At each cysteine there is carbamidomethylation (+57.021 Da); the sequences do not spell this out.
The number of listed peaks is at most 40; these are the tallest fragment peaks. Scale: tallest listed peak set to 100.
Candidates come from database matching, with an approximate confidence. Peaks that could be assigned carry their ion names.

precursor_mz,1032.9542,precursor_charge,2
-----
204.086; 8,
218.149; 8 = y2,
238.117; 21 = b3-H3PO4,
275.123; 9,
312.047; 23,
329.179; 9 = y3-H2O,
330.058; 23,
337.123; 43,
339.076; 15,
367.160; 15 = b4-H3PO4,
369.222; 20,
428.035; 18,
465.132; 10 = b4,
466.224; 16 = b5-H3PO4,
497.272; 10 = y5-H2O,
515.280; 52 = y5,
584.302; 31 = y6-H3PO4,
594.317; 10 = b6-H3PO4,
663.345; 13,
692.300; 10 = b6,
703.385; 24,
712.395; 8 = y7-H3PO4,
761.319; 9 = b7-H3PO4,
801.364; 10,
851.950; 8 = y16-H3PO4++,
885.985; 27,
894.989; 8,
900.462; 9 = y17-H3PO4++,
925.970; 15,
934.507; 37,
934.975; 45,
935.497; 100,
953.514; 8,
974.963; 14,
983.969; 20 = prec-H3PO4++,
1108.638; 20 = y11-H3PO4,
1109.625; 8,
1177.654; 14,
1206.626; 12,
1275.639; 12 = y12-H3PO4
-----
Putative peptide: S(+79.97)PAEVKS(+79.97)PVTVKS(+79.97)PAEAK 0.98
PTMs: phosphorylation on S1, phosphorylation on S7 and phosphorylation on S13
Formula: C80H140N21O36P3
Calculated mass: 2063.8983 Da
Mass error: -2.1 ppm
Bond coverage: 4 of 17
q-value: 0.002
Species: Rattus norvegicus
Precursor neutral mass: 2063.894 Da
Order taken from the database: S1-E4, V5-K6, S7-S13, P14-E16, A17-K18

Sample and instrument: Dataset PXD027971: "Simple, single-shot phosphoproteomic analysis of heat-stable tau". Species listed for the study: Macaca mulatta and Rattus norvegicus. The study develops an antibody-free, single-shot LC-MS/MS method to profile phosphorylation across the whole heat-stable tau protein, first in young versus aged rat frontal cortex and then in rhesus macaque prefrontal cortex. Macaques of different ages, young (<18 years) and aged (>18 years), including an aged animal with known low tau phosphorylation, were analysed. Each sample was run as total lysate and after TiO2 phosphopeptide enrichment, using either DTT or TCEP reduction. Protein digestion was performed with trypsin. MS/MS acquired on Q Exactive.